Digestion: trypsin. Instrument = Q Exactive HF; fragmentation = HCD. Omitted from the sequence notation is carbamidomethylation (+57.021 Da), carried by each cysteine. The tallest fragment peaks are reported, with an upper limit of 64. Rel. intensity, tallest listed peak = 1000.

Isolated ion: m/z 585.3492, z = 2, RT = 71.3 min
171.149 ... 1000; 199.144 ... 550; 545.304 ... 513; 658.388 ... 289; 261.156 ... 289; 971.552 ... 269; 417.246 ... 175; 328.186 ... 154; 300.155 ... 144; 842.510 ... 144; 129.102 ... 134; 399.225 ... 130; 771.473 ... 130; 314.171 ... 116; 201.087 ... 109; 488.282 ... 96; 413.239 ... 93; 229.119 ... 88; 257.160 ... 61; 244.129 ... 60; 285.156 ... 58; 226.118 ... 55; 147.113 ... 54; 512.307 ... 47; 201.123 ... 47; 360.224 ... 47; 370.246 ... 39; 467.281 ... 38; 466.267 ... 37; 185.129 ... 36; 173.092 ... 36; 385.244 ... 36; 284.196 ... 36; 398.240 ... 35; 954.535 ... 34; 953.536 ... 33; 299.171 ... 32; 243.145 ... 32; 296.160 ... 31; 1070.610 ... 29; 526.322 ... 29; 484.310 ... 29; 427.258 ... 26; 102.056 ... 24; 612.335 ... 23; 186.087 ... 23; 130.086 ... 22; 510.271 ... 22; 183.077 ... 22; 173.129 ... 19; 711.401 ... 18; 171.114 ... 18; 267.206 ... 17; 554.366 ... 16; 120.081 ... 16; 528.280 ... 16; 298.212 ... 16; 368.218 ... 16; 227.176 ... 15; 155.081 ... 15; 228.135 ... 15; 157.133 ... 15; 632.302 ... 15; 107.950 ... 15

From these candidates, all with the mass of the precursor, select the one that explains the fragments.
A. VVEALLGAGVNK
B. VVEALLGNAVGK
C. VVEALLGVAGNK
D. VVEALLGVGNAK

Pick A, VVEALLGAGVNK. Series b and y, matched ions: 15 for A, 12 for B, 13 for C and 12 for D.

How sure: 0.99
Annotated peaks: {"171.149": "a_2", "199.144": "b_2", "545.304": "y_6", "658.388": "y_7", "261.156": "y_2", "971.552": "y_10", "417.246": "y_4", "328.186": "b_3", "300.155": "internal VEA", "842.510": "y_9", "129.102": "y_1-H2O", "399.225": "b_4", "771.473": "y_8", "314.171": "internal EAL", "201.087": "internal EA", "488.282": "y_5", "413.239": "internal VEAL", "229.119": "internal VE", "244.129": "y_2-NH3", "285.156": "internal GAGV", "147.113": "y_1", "512.307": "b_5", "201.123": "internal VE-CO", "360.224": "y_3", "185.129": "internal AL", "173.092": "internal EA-CO", "284.196": "internal LLG", "954.535": "y_10-H2O isotope", "953.536": "y_10-H2O", "299.171": "internal LGAG", "243.145": "y_2-H2O", "296.160": "internal EAL-H2O", "1070.610": "y_11", "484.310": "a_5", "427.258": "internal EALL", "102.056": "E immonium", "186.087": "internal GAG", "130.086": "y_1-NH3", "183.077": "internal EA-H2O", "171.114": "internal LG", "528.280": "y_6-NH3", "298.212": "internal ALL", "227.176": "internal LL", "228.135": "internal AGV", "157.133": "internal AL-CO"}